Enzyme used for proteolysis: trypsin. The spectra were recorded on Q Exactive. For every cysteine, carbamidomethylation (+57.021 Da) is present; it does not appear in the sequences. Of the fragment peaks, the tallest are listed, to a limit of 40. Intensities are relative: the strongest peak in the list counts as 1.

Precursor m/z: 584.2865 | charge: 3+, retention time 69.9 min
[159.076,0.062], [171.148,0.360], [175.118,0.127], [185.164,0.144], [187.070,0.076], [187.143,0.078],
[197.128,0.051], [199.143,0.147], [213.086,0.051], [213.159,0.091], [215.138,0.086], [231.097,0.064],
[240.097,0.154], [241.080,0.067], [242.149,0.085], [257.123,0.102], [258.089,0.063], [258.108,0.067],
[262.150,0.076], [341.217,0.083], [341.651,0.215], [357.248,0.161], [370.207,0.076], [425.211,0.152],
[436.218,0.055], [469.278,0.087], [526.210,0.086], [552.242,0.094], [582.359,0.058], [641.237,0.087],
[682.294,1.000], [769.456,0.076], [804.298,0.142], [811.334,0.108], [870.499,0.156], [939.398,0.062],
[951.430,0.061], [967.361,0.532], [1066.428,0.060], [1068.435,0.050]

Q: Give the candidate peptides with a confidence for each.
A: VLQQLTEQEPCYSR (0.99)

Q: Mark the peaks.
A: 682.294 -> y(5)+ | 341.651 -> y(5)++ | 240.097 -> int EQ-H2O | 425.211 -> y(3)+ | 185.164 -> a(2)+ | 175.118 -> y(1)+ | 811.334 -> y(6)+ | 257.123 -> int QQ | 213.159 -> b(2)+ | 469.278 -> b(4)+ | 215.138 -> int LT | 526.210 -> y(8)-NH3++ | 242.149 -> int LQ | 341.217 -> b(3)+ | 187.143 -> int LT-CO | 370.207 -> int LQQ | 262.150 -> y(2)+ | 258.108 -> int EQ | 231.097 -> int TE | 258.089 -> int PC | 939.398 -> y(7)+ | 582.359 -> b(5)+ | 213.086 -> int TE-H2O | 197.128 -> int LT-H2O | 1068.435 -> y(8)+